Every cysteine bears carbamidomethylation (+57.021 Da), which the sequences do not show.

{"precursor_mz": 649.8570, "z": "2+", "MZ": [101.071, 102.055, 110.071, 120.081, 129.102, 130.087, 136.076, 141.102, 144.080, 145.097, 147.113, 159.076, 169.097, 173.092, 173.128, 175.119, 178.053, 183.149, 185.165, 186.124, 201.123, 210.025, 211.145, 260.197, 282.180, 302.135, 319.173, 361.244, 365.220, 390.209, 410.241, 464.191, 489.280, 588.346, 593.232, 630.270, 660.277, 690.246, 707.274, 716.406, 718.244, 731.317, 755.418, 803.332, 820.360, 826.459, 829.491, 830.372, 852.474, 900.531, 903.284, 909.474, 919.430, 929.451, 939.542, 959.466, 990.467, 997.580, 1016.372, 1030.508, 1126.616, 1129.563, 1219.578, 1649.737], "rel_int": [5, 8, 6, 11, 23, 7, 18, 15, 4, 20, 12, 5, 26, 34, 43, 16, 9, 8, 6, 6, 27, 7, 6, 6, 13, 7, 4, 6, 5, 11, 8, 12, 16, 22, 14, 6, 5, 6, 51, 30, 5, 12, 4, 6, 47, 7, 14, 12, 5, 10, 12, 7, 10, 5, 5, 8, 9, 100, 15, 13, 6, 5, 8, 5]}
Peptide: TAEPALQVVAGSR (99%)
Precursor mass error: +0.3 ppm | Explained intensity: 37% | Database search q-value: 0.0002 | Observed mass: 1297.699 Da | Order taken from the database: T1-A2, G11-S12
Fragment matches: 175.119: y_1+, 319.173: y_3+, 390.209: y_4+, 489.280: y_5+, 588.346: y_6+, 716.406: y_7+, 829.491: y_8+, 900.531: y_9+, 997.580: y_10+, 1126.616: y_11+, 173.092: b_2+, 302.135: b_3+, 145.097: a_2+, 282.180: internal PAL, 410.241: internal PALQ, 101.071: imm. Q, 102.055: imm. E

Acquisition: Cleavage enzyme: trypsin. Fragment m/z values are singly charged equivalents where a charge could be assigned, and as recorded otherwise.